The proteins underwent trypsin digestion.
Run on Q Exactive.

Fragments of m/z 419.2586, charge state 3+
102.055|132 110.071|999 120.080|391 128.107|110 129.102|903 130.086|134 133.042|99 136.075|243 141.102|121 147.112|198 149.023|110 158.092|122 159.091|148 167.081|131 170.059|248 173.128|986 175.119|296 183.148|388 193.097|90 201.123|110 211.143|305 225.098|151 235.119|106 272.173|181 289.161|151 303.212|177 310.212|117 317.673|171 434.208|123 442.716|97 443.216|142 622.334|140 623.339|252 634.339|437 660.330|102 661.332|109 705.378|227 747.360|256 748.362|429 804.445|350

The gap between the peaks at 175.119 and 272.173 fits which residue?
The spacing comes out at 97.054. That corresponds to proline (P), residue mass 97.053.

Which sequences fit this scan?
KLPIVAPHQPR
Confidence in the match: 0.99

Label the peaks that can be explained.
immonium H at 110.071 | y5 at 634.339 | y7 at 804.445 | y1 at 175.119 | y6 at 705.378 | y2 at 272.173 | y5++ at 317.673 | y1-NH3 at 158.092 | internal-PIV at 310.212

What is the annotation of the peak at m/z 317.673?
Peak at m/z 317.673, assigned y5++: the last 5 residues (PHQPR), charge 2+.